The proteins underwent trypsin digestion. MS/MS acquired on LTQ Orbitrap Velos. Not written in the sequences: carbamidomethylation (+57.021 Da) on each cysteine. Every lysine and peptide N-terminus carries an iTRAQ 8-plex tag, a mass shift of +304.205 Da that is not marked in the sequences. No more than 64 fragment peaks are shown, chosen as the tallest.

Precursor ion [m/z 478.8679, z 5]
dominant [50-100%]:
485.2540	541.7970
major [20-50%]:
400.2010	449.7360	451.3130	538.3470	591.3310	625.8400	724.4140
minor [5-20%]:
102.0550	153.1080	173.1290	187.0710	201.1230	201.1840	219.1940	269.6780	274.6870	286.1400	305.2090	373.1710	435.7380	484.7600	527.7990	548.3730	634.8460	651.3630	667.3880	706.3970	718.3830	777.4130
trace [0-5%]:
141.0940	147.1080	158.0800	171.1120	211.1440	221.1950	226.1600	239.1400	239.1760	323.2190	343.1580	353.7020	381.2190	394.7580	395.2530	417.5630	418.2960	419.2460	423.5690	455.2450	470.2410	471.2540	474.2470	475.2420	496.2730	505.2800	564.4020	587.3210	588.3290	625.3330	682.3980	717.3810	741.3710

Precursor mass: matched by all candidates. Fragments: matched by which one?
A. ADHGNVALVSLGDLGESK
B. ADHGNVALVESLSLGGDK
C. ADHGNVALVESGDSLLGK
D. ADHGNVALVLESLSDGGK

Choice A (ADHGNVALVSLGDLGESK).

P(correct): 99%
Explained peaks: {"y1": 451.3130, "y1 2+": 226.1600, "y2": 538.3470, "y2 2+": 269.6780, "y3": 667.3880, "y4": 724.4140, "y5 2+": 419.2460, "y7 2+": 505.2800, "b5 2+": 400.2010, "b6 2+": 449.7360, "b7 2+": 485.2540, "b8 2+": 541.7970, "b9 2+": 591.3310, "b10 2+": 634.8460, "b13 2+": 777.4130, "y4-H2O": 706.3970, "y4-H2O 2+": 353.7020, "y7-H2O 2+": 496.2730, "b10-H2O 2+": 625.8400, "int(VA)": 171.1120, "int(SL-CO)": 173.1290, "int(GE)": 187.0710, "int(SL)": 201.1230, "int(LGD)": 286.1400, "int(GDLG)": 343.1580, "int(SLGD)": 373.1710, "imm(E)": 102.0550, "whole tag": 305.2090}